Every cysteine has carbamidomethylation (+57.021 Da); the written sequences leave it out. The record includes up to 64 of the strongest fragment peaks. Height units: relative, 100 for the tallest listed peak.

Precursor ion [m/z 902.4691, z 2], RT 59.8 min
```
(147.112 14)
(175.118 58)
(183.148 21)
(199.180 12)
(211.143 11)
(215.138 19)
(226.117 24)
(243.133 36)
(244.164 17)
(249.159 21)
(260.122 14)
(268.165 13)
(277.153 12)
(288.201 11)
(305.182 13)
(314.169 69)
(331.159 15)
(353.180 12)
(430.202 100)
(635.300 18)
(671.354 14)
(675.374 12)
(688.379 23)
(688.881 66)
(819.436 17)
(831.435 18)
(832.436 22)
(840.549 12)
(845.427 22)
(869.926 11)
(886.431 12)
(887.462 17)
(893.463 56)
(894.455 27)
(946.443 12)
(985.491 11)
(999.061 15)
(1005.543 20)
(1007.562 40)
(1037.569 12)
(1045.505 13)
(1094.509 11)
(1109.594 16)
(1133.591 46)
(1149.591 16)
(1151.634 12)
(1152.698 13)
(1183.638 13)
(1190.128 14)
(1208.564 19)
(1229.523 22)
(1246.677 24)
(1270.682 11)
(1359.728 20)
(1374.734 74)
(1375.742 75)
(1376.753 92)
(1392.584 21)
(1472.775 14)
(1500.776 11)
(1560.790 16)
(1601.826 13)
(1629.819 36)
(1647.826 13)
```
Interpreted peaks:
* 175.118 = y1 +R
* 819.436 = y7
* 1005.543 = y9 +SV
* 1133.591 = y11 +GA
* 1246.677 = y12 +L
* 1374.734 = y13 +Q
* 1560.790 = y15 +AD
* 430.202 = b4
* 886.431 = b9
* 985.491 = b10 +V
* 1183.638 = b12 +VV
* 1500.776 = b15 +SMV
* 1629.819 = b16 +E
* 1472.775 = a15
* 1601.826 = a16
* 893.463 = prec-H2O 2+
* 1375.742 = y13 M+1
* 1376.753 = y13 M+2
Likeliest peptide: SRADQLGASVVVSMVER - firm, 99%
Modified residues: none | Elemental formula: C74H130N24O26S | Calculated monoisotopic mass: 1802.9309 Da | Mass error: -4.0 ppm | Bonds covered: 10 of 16 | Precursor neutral mass: 1802.924 Da

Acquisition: Enzyme: trypsin. The fragmentation method was HCD, and the measurements were made on Orbitrap Fusion Lumos.